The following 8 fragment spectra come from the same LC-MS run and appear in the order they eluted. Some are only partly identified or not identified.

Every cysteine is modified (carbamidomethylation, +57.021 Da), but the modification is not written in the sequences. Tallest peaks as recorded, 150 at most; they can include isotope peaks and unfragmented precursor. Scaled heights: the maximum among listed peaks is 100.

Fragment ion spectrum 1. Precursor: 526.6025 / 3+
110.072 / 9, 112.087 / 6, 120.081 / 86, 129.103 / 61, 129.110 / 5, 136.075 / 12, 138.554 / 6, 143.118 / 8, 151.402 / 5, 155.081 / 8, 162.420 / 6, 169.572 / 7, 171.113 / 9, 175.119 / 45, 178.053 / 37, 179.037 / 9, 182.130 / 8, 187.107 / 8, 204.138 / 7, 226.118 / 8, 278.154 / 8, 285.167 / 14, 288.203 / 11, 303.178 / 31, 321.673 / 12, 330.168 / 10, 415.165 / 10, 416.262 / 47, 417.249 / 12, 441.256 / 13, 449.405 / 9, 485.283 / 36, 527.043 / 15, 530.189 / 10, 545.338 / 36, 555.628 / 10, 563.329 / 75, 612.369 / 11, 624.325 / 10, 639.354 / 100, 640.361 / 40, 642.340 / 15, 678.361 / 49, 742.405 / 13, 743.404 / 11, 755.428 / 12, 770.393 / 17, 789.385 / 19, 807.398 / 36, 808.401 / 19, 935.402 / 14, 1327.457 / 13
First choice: QRVTPGMEDFLQR picked at isotope +1 (confidence 99%)
What each peak is: y_1 175.119 | y_2 303.178 | y_3 416.262 | y_4 563.329 | y_5 678.361 | y_6 807.398 | b_2 285.167 | b_4 485.283 | b_6 639.354 | b_7 770.393 | y_6-H2O 789.385 | a_7 742.405 | internal PG 155.081 | internal PGME 415.165 | internal PGMED 530.189 | imm R-NH3 112.087 | imm F 120.081 | b_6 M+1 640.361 | a_7 M+1 743.404 | y_6 M+1 808.401

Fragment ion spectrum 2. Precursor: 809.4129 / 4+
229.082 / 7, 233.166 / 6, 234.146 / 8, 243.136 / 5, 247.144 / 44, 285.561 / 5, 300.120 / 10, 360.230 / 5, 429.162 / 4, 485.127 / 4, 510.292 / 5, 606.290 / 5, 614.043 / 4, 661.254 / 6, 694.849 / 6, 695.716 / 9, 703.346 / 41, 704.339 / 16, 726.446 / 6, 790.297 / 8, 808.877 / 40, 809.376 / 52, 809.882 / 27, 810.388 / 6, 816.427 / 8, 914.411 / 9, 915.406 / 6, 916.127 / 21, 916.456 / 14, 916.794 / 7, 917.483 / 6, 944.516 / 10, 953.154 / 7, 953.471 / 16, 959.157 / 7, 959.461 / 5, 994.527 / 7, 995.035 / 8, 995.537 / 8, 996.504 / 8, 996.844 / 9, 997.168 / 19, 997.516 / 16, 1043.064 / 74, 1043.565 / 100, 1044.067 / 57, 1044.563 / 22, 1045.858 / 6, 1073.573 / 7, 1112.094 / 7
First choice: VFLESGDTYHPPQPTVRPLKTEVCTFSK picked at isotope +1 (confidence 60%)
What each peak is: y_2 234.146 | y_17++ 994.527 | y_18++ 1043.064 | y_18+++ 695.716 | y_26+++ 996.504 | b_2 247.144 | b_3 360.230 | y_17++ M+1 995.035 | y_17++ M+2 995.537 | y_26+++ M+1 996.844 | y_18++ M+1 1043.565 | y_18++ M+2 1044.067 | y_18++ M+3 1044.563

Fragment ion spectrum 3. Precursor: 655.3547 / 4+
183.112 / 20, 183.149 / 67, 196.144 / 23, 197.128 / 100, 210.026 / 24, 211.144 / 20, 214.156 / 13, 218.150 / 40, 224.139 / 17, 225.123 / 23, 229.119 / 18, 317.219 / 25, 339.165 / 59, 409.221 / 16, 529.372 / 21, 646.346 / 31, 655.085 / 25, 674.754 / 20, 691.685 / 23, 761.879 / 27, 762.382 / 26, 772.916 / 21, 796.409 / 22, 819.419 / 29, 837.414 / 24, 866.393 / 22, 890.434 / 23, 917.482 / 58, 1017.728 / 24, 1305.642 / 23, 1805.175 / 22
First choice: QLDPIWTKLGEKYQDSADIVVAK picked at isotope +1 (confidence 60%)
What each peak is: y_2 218.150 | y_3 317.219 | y_5 529.372 | b_2-H2O 224.139 | b_2-NH3 225.123 | b_3-H2O 339.165 | b_7-NH3 837.414 | a_2 214.156

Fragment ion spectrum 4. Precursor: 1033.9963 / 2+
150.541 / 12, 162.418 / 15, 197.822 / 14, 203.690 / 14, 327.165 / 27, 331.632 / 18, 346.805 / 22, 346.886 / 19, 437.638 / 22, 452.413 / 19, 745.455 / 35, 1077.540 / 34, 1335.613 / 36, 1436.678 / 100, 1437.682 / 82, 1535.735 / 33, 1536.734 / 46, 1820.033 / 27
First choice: LSGCLVTEEGCDSLVSALR picked at isotope +1 (confidence 90%)
What each peak is: y_7 745.455 | y_10 1077.540 | y_12 1335.613 | y_13 1436.678 | y_14 1535.735 | y_13 M+1 1437.682 | y_14 M+1 1536.734

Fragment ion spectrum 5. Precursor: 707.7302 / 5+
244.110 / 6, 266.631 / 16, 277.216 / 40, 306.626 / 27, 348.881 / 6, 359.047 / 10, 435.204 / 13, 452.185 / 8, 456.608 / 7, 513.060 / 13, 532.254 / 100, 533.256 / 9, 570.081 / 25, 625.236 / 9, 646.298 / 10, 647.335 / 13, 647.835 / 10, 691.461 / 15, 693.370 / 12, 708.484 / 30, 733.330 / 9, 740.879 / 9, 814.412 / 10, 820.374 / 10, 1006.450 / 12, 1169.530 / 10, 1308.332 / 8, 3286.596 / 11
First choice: LKQGHEPPTFTGWFLGWDHEYWSSNPMER picked at isotope +2 (confidence 90%)
What each peak is: y_3 435.204 | y_4 532.254 | y_4++ 266.631 | y_5 646.298 | y_6 733.330 | y_7 820.374 | y_8 1006.450 | b_6 693.370 | b_12++ 647.335 | internal GW 244.110 | y_4 M+1 533.256 | b_12++ M+1 647.835

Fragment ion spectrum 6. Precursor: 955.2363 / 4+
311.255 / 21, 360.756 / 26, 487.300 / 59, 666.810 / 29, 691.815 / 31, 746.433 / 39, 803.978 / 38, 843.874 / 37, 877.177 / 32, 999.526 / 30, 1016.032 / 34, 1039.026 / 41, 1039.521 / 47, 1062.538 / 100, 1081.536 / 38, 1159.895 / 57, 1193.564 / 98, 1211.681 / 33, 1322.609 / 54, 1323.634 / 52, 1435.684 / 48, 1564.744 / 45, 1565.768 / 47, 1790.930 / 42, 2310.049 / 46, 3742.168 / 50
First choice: IVKPNGEKPDEFESGISQALLELEMNSDMKAQLR picked at isotope +1 (confidence 85%); or IVKPN[+0.9840]GEKPDEFESGISQALLELEMNSDMKAQLR (confidence 5%)
The extra dalton could be deamidation or an isotope peak.
What each peak is for the leading candidate: y_4 487.300 | y_6 746.433 | y_9 1062.538 | y_10 1193.564 | y_11 1322.609 | y_12 1435.684 | y_13 1564.744 | y_15 1790.930 | y_18++ 1039.026 | y_18++ M+1 1039.521

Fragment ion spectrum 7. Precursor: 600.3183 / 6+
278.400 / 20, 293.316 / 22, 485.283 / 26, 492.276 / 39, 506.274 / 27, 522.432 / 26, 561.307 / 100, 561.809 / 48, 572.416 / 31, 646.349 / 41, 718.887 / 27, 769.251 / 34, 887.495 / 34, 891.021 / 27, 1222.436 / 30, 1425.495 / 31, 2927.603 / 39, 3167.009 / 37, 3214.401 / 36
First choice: AYQHKVGNIIETMITEAFIKADPHIQIQGSGGK picked at isotope +2 (confidence 60%)
What each peak is: y_7 646.349 | y_9 887.495 | y_11++ 561.307 | b_9++ 506.274 | y_11++ M+1 561.809

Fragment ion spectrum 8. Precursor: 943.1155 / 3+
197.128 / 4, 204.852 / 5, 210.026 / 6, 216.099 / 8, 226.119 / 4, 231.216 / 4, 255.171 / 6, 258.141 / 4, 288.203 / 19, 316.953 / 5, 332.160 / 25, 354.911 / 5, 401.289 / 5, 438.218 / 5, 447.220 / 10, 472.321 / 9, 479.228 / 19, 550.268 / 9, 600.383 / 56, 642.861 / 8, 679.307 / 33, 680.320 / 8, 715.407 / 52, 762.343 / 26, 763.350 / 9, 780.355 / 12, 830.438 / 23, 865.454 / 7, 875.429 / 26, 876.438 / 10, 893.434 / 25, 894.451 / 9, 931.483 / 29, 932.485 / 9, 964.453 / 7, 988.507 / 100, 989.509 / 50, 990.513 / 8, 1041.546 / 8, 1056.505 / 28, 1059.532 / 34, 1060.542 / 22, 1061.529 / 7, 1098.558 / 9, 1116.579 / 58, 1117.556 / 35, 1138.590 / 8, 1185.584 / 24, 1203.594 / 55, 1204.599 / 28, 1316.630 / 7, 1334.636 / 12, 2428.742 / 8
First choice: SVPAYFAETLYYSMSGAGTDDQALIR picked at isotope +1 (confidence 90%)
What each peak is: y_2 288.203 | y_3 401.289 | y_4 472.321 | y_5 600.383 | y_6 715.407 | y_7 830.438 | y_8 931.483 | y_9 988.507 | y_10 1059.532 | y_12 1203.594 | y_13 1334.636 | y_10-H2O 1041.546 | y_11-H2O 1098.558 | y_11-NH3++ 550.268 | y_12-H2O 1185.584 | y_13-H2O 1316.630 | b_10-H2O 1061.529 | internal VP 197.128 | internal SGA 216.099 | internal PAY 332.160 | internal PAYF 479.228 | internal PAYFAE 679.307 | y_8 M+1 932.485 | y_9 M+1 989.509 | y_9 M+2 990.513 | y_10 M+1 1060.542 | y_12 M+1 1204.599

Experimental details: Origin (species): Salmo salar. The study tested how diets with graded levels of black soldier fly larvae meal or paste, replacing part of the protein of a fishmeal and plant protein control diet, affect gut health, immune response and the skin mucus proteome of pre-smolt Atlantic salmon. Seven diets (two controls, three larvae meal levels, two larvae paste levels) were fed to triplicate tanks for seven weeks, and skin mucus from three fish per diet was analysed by label-free proteomics. Skin mucus soluble protein (20 µg in PBS, pH 8 with ammonium bicarbonate) digested with trypsin overnight; nanoLC (Ultimate 3000) coupled to Q Exactive LC-MS/MS; MaxQuant label-free (MaxLFQ) quantification against salmon proteome. Sample conditions: material: skin mucus; time: 7 weeks of feeding. Proteins were cut into peptides with trypsin. Fragmentation: HCD; instrument: Q Exactive.